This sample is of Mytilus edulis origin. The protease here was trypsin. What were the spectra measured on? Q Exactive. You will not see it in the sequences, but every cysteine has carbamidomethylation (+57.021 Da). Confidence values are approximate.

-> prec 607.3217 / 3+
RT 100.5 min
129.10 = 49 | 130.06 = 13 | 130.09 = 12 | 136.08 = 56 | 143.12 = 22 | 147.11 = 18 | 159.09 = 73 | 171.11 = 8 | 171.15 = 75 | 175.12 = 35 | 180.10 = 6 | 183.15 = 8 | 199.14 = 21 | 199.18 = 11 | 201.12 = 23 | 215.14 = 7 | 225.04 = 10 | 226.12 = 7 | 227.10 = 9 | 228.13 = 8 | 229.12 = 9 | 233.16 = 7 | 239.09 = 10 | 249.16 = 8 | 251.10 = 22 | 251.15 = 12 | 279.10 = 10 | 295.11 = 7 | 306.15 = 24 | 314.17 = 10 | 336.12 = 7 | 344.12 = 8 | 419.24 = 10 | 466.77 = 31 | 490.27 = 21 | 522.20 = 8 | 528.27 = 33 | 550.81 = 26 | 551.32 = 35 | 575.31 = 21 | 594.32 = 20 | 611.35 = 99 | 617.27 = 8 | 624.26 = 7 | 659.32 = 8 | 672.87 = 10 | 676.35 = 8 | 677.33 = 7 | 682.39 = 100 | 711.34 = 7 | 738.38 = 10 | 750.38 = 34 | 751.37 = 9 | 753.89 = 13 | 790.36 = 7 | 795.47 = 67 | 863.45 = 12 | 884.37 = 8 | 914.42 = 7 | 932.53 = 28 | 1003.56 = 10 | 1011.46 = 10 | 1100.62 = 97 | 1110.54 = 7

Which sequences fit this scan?
VVDYGWPAHLAPPLER
Estimated confidence: high

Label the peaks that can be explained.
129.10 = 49 n/a | 130.06 = 13 n/a | 130.09 = 12 n/a | 136.08 = 56 imm Y | 143.12 = 22 n/a | 147.11 = 18 n/a | 159.09 = 73 imm W | 171.11 = 8 n/a | 171.15 = 75 a2 | 175.12 = 35 y1 | 180.10 = 6 n/a | 183.15 = 8 n/a | 199.14 = 21 b2 | 199.18 = 11 n/a | 201.12 = 23 n/a | 215.14 = 7 n/a | 225.04 = 10 n/a | 226.12 = 7 n/a | 227.10 = 9 n/a | 228.13 = 8 n/a | 229.12 = 9 n/a | 233.16 = 7 n/a | 239.09 = 10 n/a | 249.16 = 8 n/a | 251.10 = 22 internal DY-CO | 251.15 = 12 internal HL | 279.10 = 10 internal DY | 295.11 = 7 n/a | 306.15 = 24 internal PAH | 314.17 = 10 b3 | 336.12 = 7 internal DYG | 344.12 = 8 n/a | 419.24 = 10 internal PAHL | 466.77 = 31 y8++ | 490.27 = 21 internal PAHLA | 522.20 = 8 internal DYGW | 528.27 = 33 n/a | 550.81 = 26 y10++ | 551.32 = 35 n/a | 575.31 = 21 n/a | 594.32 = 20 y5-NH3 | 611.35 = 99 y5 | 617.27 = 8 n/a | 624.26 = 7 n/a | 659.32 = 8 n/a | 672.87 = 10 n/a | 676.35 = 8 n/a | 677.33 = 7 n/a | 682.39 = 100 y6 | 711.34 = 7 n/a | 738.38 = 10 n/a | 750.38 = 34 n/a | 751.37 = 9 n/a | 753.89 = 13 y13++ | 790.36 = 7 n/a | 795.47 = 67 y7 | 863.45 = 12 n/a | 884.37 = 8 n/a | 914.42 = 7 n/a | 932.53 = 28 y8 | 1003.56 = 10 y9 | 1011.46 = 10 n/a | 1100.62 = 97 y10 | 1110.54 = 7 n/a

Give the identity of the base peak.
m/z 682.39 = y6; the last 6 residues (APPLER), charge 1+.

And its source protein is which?
TNS (MEDL_19678, A0A8S3R7Q8), residues 200 to 215.

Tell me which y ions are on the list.
y1, y5, y6, y7, y8, y9, y10 and y13.

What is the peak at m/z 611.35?
mz=611.35; ion=y5; description=the last 5 residues (PPLER), charge 1+